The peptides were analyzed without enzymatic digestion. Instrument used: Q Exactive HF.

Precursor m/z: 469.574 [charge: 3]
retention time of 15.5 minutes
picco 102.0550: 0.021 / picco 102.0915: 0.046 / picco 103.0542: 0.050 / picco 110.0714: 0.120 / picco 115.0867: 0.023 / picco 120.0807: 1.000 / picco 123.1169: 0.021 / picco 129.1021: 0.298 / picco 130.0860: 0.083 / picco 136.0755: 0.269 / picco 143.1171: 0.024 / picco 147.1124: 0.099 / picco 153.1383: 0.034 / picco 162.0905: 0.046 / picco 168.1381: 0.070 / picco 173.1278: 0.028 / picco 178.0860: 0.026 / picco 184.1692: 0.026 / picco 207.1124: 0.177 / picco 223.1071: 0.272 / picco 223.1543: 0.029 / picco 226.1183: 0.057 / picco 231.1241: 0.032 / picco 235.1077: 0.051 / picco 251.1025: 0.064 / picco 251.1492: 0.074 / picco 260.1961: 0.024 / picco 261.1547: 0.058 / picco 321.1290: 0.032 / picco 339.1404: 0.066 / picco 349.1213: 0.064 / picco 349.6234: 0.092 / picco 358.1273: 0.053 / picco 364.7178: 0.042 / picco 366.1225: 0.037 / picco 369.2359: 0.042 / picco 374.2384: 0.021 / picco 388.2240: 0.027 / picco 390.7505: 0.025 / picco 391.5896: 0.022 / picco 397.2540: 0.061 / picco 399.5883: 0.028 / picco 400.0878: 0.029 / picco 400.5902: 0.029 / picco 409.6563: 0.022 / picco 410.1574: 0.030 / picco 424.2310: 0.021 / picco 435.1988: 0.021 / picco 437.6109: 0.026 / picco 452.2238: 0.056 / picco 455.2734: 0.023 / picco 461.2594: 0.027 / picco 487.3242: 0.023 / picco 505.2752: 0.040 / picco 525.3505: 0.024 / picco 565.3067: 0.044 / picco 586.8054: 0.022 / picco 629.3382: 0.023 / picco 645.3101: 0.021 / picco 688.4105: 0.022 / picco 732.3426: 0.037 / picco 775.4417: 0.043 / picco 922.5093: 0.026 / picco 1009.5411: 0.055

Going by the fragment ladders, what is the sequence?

Precursor (3+) at m/z 469.574: neutral mass 1405.700 Da.

Reading the y ions from the C-terminus, with water plus a proton (19.018) as the start:
y1 147.1124: +128.0946 = K
y2 260.1961: +113.0837 = L/I
y3 397.2540: +137.0579 = H
y4 525.3505: +128.0965 = K
y5 688.4105: +163.0600 = Y
y6 775.4417: +87.0312 = S
y7 922.5093: +147.0676 = F
y8 1009.5411: +87.0318 = S
Remainder from the last y ion to MH+: 397.17 = a stretch of undetermined residues

Together the steps give [gap 397.17]SFSYKHLK, with each open stretch written as its mass. L stands for leucine or isoleucine, which have the same mass.

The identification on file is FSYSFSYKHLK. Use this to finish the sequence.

The gap of 397.17 is FSY, calculated 397.164.
Whole peptide: calculated 1405.703 Da, measured 1405.700.

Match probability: 99%
Peak identities: 147.1124 (y1) | 260.1961 (y2) | 397.2540 (y3) | 525.3505 (y4) | 688.4105 (y5) | 775.4417 (y6) | 388.2240 (y6 2+) | 922.5093 (y7) | 1009.5411 (y8) | 505.2752 (y8 2+) | 586.8054 (y9 2+) | 235.1077 (b2) | 129.1021 (y1-H2O) | 130.0860 (y1-NH3) | 207.1124 (a2) | 223.1071 (int SY-CO) | 223.1543 (int HL-CO) | 251.1025 (int SY) | 251.1492 (int HL) | 110.0714 (immonium H) | 120.0807 (immonium F) | 136.0755 (immonium Y)